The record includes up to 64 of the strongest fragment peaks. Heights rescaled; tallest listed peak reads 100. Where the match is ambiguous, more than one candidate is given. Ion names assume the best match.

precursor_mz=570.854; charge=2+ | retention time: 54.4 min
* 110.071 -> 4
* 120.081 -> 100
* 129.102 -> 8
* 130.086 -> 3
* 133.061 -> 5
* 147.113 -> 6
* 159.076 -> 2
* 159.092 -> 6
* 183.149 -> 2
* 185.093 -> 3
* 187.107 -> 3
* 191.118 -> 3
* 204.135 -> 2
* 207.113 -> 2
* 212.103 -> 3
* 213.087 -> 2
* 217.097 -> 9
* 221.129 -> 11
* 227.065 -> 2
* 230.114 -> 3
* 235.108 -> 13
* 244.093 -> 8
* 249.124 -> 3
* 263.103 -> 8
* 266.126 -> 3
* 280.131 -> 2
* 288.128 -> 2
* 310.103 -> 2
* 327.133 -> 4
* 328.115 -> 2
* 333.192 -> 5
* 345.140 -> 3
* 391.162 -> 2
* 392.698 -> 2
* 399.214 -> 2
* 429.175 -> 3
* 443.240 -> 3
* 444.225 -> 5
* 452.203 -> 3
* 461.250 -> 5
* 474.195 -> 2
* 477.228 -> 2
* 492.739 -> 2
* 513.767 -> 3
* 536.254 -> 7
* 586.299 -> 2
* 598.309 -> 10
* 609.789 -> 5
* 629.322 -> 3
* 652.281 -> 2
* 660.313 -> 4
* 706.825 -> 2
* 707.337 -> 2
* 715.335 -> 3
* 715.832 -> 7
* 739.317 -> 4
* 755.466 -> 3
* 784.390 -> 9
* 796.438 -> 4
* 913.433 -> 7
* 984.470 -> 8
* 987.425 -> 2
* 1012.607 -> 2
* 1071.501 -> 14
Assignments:
  598.309 b6
  129.102 y1-18
  147.113 y1
  187.107 y2-17
  130.086 y1-17
  755.466 y7
  1012.607 y10
  204.135 y2
Call: KSGLPDLILGK
Confidence: strong
Modifications: none
Explained intensity: 10%
Bonds covered: 5 of 10
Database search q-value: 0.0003
Taxon: Mus musculus
Precursor neutral mass: 1139.693 Da
Likely also present: FDQTFSAEWHQWK, charge 3, m/z 570.60; its peaks: b2 263.103, y2 333.192, b3 391.162, y3 461.250, y5 784.390, y6 913.433, y7 984.470, y8 1071.501

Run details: The sample was prepared from Mus musculus. The protease here was trypsin. Instrument used: Orbitrap Exploris 480. Fragmentation used: HCD.